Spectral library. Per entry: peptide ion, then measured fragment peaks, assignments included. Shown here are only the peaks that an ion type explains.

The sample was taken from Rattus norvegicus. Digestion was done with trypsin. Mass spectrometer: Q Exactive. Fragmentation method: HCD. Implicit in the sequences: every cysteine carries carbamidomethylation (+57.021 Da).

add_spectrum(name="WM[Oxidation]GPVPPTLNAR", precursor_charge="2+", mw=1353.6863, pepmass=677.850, msms={
    1104.617: (0.043, "y11-CH4SO"),
    1021.577: (0.860, "y10"),
    1004.556: (0.030, "y10-NH3"),
    964.558: (0.238, "y9"),
    867.500: (0.051, "y8"),
    768.435: (1.000, "y7"),
    751.407: (0.071, "y7-NH3"),
    671.382: (0.112, "y6"),
    587.266: (0.037, "b5"),
    559.268: (0.045, "a5"),
    523.268: (0.058, "b5-CH4SO"),
    401.185: (0.039, "int M[Oxidation]GPV"),
    391.142: (0.058, "b3"),
    384.721: (0.117, "y7 2+"),
    334.121: (0.217, "b2"),
    327.146: (0.031, "b3-CH4SO"),
    270.122: (0.078, "b2-CH4SO"),
    197.129: (0.027, "int PV"),
    186.087: (0.031, "int NA"),
    175.120: (0.067, "y1"),
    169.134: (0.084, "int PV-CO"),
    159.092: (0.354, "W immonium"),
    155.082: (0.053, "int GP")
})
Conf.: confident, 99%

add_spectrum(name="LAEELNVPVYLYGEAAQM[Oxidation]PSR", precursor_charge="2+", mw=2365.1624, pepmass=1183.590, msms={
    1811.860: (0.182, "y16 M+1"),
    1810.863: (0.090, "y16"),
    1597.774: (1.000, "y14"),
    1533.772: (0.799, "y14-CH4SO"),
    1401.649: (0.073, "y12"),
    1126.492: (0.183, "y10 M+1"),
    1125.493: (0.143, "y10"),
    1061.508: (0.111, "y10-CH4SO"),
    962.435: (0.153, "y9"),
    776.377: (0.073, "y7"),
    769.412: (0.462, "b7"),
    752.385: (0.168, "b7-NH3"),
    741.411: (0.079, "a7"),
    705.347: (0.104, "y6"),
    670.339: (0.215, "b6"),
    653.317: (0.175, "b6-NH3"),
    556.294: (0.135, "b5"),
    528.300: (0.115, "a5"),
    473.276: (0.071, "int PVYL"),
    443.212: (0.297, "b4"),
    425.205: (0.080, "b4-H2O"),
    359.203: (0.186, "y3"),
    330.130: (0.170, "int AEE"),
    327.204: (0.144, "int LNV"),
    314.172: (0.113, "b3"),
    185.129: (0.126, "b2"),
    175.119: (0.155, "y1")
})
Conf.: confident, 99%